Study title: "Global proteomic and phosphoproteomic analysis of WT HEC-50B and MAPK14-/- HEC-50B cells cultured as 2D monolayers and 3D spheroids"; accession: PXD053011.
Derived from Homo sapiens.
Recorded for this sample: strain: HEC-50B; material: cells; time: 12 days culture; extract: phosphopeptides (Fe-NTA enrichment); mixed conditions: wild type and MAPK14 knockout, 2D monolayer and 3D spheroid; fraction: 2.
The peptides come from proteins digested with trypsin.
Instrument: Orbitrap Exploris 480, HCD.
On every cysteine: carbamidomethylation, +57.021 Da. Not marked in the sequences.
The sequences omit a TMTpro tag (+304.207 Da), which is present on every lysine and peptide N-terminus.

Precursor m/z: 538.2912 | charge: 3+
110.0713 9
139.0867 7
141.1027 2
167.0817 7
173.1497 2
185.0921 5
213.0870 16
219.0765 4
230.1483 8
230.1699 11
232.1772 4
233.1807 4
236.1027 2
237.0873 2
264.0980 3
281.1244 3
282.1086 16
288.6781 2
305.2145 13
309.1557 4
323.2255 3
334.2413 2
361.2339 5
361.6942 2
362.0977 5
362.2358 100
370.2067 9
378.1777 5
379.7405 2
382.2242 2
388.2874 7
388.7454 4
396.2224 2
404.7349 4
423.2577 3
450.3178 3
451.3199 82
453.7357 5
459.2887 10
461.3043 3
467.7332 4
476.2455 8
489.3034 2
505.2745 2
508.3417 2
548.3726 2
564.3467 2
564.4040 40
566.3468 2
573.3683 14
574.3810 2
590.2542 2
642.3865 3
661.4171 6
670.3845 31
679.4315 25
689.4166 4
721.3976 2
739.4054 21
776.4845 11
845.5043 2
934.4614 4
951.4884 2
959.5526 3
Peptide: GPPNS(+79.97)PDLK, probability 99%
Modified residues: phosphorylation on S5; Monoisotopic mass: 1611.8519 Da; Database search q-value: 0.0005; Taxon: Homo sapiens; Neutral mass: 1611.852 Da; Order not shown by the fragments: P3-N4
Peak identities: [(451.3199, "y1"), (564.4040, "y2"), (679.4315, "y3"), (776.4845, "y4"), (388.7454, "y4²⁺"), (362.2358, "b1"), (459.2887, "b2"), (670.3845, "b4"), (661.4171, "y3-H2O"), (379.7405, "y4-H2O²⁺"), (845.5043, "y5-H3PO4"), (423.2577, "y5-H3PO4²⁺"), (959.5526, "y6-H3PO4"), (739.4054, "b5-H3PO4"), (951.4884, "b7-H3PO4"), (334.2413, "a1"), (642.3865, "a4"), (185.0921, "internal-PD-CO"), (213.0870, "internal-PD"), (309.1557, "internal-PPN"), (305.2145, "tag ion")]